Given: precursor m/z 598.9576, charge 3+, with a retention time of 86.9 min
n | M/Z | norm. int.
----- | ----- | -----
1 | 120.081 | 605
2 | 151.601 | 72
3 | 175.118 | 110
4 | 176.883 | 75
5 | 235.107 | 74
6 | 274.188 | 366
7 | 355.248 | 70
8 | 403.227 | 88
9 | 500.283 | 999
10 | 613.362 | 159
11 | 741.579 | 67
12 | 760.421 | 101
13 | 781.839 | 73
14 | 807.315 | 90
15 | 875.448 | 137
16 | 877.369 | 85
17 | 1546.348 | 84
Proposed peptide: TTLDM[+15.9949]NDLDFIPEVR
Chance of being right: 99%
Modified residues: oxidation on M5; Molecular formula: C77H123N19O28S; Calculated mass: 1793.8506 Da; Intensity explained: 82%; Bonds covered: 8 of 14; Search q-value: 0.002; Specificity: one end was not made by the enzyme; Residues the ladder does not order: T1-D7
Annotation:
- imm(F), 120.081
- y1, 175.118
- y2, 274.188
- y3, 403.227
- y4, 500.283
- y5, 613.362
- y6, 760.421
- b7, 807.315
- y7, 875.448

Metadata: The study covers Physcomitrium patens and Arabidopsis thaliana. The digest was prepared with trypsin. The data come from Q Exactive.